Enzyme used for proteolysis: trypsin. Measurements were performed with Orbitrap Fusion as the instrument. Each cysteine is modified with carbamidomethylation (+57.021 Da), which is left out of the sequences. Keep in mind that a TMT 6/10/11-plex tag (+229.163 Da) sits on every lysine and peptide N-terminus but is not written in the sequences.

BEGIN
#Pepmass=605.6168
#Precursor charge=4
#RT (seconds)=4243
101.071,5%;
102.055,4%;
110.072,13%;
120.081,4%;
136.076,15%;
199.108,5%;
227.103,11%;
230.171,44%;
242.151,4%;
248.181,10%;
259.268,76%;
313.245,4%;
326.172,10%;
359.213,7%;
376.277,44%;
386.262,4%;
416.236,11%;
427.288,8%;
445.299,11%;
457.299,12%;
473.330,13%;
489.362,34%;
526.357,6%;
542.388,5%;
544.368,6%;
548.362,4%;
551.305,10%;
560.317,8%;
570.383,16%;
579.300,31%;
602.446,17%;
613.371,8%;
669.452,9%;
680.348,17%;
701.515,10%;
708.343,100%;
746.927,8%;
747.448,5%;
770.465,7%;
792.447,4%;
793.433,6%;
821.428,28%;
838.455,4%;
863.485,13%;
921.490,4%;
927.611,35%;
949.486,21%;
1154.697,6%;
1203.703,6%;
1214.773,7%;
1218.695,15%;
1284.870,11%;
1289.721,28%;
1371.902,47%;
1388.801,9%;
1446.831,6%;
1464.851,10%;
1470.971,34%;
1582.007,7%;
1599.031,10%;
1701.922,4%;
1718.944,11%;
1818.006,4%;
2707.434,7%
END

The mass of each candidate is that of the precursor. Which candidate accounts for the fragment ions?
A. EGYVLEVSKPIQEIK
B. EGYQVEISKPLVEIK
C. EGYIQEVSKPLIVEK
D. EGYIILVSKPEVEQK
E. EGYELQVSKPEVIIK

Option E: EGYELQVSKPEVIIK. Matched b and y ions by option: 5 for A, 9 for B, 10 for C, 4 for D and 18 for E.

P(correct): 0.99
Peaks accounted for:
101.071	immonium Q
102.055	immonium E
136.076	immonium Y
199.108	internal-PE-28
227.103	internal-PE
230.171	whole tag
242.151	internal-LQ
326.172	internal-PEV
359.213	b1
376.277	y1
416.236	b2
427.288	internal-SK-18
445.299	internal-SK
489.362	y2
526.357	internal-VSK-18
544.368	internal-VSK
551.305	a3
579.300	b3
602.446	y3
680.348	a4
701.515	y4
708.343	b4
746.927	b9^2+
793.433	a5
821.428	b5
921.490	a6
927.611	y6
949.486	b6
1284.870	y7
1371.902	y8
1470.971	y9
1582.007	y10-17
1599.031	y10
1701.922	b11-17
1718.944	b11
1818.006	b12